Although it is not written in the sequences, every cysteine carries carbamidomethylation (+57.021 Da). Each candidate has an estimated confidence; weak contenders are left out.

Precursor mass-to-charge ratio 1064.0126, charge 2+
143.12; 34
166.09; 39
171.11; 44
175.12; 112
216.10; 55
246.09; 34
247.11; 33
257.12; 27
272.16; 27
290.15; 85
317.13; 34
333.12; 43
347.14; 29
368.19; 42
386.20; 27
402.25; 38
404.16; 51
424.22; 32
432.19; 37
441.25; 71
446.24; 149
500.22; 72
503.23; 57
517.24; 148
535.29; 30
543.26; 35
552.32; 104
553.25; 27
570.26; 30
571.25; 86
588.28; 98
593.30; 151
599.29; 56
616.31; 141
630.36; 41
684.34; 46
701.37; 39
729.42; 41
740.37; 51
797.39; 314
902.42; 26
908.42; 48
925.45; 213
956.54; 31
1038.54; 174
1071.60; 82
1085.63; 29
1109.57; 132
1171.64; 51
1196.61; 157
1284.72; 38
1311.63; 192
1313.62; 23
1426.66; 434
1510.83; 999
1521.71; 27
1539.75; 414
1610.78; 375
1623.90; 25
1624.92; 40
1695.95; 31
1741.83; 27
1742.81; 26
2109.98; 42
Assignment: GLTNMALDDSALQGFFGVDR
Confidence in the match: 99%
PTMs: none
Calculated mass: 2126.0103 Da
Backbone bonds with an ion: 17 of 19
From protein: Outer membrane protein assembly factor BamD (bamD, P0AC04)
Residues: 113-132
Species: Escherichia coli
Neutral mass: 2126.011 Da
Residues whose order the peaks leave open: G1-L2, G17-V18
Labelled peaks: 175.12 y(1), 290.15 y(2), 446.24 y(4), 593.30 y(5), 740.37 y(6), 797.39 y(7), 925.45 y(8), 1038.54 y(9), 1109.57 y(10), 1196.61 y(11), 1311.63 y(12), 1426.66 y(13), 1539.75 y(14), 1610.78 y(15), 1741.83 y(16), 171.11 b(2), 272.16 b(3), 386.20 b(4), 517.24 b(5), 588.28 b(6), 701.37 b(7), 908.42 y(8)-NH3, 368.19 b(4)-H2O, 500.22 b(5)-NH3, 571.25 b(6)-NH3, 684.34 b(7)-NH3, 143.12 a(2), 216.10 internal TN, 246.09 internal NM, 317.13 internal NMA, 347.14 internal TNM

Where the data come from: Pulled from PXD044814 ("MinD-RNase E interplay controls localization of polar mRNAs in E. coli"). The sample under study is from Escherichia coli. Conditions of this sample: strain: chi1488 (minicell-producing); material: minicells (cell poles); extract: anti-GFP pull-down of MS2-GFP-bound RNA, on-bead tryptic digest. Cleaved with trypsin. The mass spectrometer used for acquisition was Q Exactive Plus. The peak lists were processed by MaxQuant, which moves fragments of known charge to their 1+ m/z.